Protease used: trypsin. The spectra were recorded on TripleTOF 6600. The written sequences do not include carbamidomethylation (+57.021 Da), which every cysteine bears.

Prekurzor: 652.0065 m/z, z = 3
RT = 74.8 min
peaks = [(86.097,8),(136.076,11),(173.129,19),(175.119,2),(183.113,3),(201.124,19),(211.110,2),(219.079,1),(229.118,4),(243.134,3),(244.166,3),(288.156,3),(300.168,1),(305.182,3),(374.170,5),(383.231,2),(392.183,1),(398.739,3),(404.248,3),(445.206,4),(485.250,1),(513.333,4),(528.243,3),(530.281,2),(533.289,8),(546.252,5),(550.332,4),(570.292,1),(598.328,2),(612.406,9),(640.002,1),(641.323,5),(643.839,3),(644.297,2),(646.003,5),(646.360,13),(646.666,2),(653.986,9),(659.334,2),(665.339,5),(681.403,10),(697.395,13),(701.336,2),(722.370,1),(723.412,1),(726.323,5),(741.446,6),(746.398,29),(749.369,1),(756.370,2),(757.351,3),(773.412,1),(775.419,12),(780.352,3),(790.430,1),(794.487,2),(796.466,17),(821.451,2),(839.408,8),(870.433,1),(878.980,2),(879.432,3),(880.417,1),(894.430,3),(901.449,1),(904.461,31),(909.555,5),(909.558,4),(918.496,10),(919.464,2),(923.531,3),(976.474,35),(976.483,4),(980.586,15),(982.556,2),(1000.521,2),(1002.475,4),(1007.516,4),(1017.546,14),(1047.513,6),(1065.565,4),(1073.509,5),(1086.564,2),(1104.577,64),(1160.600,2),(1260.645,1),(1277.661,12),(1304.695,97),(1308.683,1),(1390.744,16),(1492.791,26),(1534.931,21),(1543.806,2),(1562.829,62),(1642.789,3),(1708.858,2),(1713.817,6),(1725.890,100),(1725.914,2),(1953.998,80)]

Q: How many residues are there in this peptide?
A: Length: 16 residues.

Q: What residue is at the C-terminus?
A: Arginine, R.

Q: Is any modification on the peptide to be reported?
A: No, nothing to report.

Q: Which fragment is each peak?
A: 86.10 = imm. L/I | 136.08 = imm. Y | 175.12 = y(1) | 201.12 = a(2) | 211.11 = b(2)-H2O | 229.12 = b(2) | 374.17 = b(3)-H2O | 392.18 = b(3) | 445.21 = b(4)-H2O | 546.25 = b(5)-H2O | 550.33 = y(4) | 646.00 = parent-H2O+++ | 659.33 = b(6)-H2O | 746.40 = y(12)++ | 773.41 = y(13)-NH3++ | 901.45 = b(8)-H2O | 904.46 = y(15)-NH3++ | 1017.55 = y(8)-H2O | 1277.66 = y(10) | 1390.74 = y(11) | 1562.83 = y(13) | 1708.86 = y(14)-NH3 | 1725.89 = y(14) | 1954.00 = parent

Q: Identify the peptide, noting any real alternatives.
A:
#1 EVYATLNQVDRDLYVR: 0.99
Another precursor seems to contribute: SISLEELEVSAK/2 at m/z 652.85, with 288.16 = b(3) | 305.18 = y(3) | 404.25 = y(4) | 530.28 = b(5) | 533.29 = y(5) | 775.42 = y(7) | 1000.52 = b(9) | 1104.58 = y(10)